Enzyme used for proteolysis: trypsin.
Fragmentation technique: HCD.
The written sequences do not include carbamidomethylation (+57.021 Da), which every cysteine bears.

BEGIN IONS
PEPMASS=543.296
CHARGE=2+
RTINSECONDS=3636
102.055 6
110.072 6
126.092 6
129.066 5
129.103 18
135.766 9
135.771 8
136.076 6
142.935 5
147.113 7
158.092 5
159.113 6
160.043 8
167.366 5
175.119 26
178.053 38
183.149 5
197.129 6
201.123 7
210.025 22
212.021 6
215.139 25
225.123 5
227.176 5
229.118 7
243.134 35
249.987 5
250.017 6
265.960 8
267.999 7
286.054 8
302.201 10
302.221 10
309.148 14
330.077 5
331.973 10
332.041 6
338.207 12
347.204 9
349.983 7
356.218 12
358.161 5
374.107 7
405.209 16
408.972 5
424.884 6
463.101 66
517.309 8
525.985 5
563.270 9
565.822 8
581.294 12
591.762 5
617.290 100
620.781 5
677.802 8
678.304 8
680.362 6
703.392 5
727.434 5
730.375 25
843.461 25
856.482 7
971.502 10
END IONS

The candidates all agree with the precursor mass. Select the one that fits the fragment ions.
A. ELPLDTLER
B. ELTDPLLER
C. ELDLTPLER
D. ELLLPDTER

D, namely ELLLPDTER.

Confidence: very strong
Interpreted peaks:
102.055	a1
158.092	y1-NH3
175.119	y1
215.139	a2
225.123	b2-H2O
243.134	b2
309.148	y5++
338.207	b3-H2O
356.218	b3
405.209	y3
617.290	y5
730.375	y6
843.461	y7